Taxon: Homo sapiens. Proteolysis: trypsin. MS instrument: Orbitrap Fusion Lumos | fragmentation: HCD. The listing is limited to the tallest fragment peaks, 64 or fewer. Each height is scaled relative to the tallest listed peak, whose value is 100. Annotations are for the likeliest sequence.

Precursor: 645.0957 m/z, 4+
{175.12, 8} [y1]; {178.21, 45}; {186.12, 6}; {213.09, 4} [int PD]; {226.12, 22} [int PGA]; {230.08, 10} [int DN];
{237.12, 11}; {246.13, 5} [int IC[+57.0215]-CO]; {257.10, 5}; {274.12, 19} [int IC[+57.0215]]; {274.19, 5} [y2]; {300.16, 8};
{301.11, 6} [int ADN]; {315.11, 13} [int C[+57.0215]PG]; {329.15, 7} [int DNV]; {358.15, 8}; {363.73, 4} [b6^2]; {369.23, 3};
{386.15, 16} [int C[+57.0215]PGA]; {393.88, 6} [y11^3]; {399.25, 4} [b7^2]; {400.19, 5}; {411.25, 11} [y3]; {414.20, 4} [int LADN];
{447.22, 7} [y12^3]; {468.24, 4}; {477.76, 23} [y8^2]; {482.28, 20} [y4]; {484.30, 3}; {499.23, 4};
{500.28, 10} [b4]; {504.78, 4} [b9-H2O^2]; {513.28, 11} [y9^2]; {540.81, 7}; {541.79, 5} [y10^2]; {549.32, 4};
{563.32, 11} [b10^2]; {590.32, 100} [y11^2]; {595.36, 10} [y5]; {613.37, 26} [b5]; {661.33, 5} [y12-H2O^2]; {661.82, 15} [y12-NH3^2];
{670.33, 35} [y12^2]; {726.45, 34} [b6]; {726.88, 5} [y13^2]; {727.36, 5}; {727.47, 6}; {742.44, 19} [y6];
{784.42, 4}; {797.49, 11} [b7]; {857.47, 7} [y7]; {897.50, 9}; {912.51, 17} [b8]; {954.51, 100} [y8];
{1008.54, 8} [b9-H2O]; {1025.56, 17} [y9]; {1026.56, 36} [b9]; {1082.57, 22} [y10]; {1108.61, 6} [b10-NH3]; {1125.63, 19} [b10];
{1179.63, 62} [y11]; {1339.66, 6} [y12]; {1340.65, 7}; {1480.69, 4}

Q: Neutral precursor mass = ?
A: (m/z − 1.00728) × 4 = 2576.354 Da.

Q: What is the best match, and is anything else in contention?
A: K[+114.0429]GTVLLADNVIC[+57.0215]PGAPDFLAHVR
Conf.: firm, 99%
Lower-ranked matches: -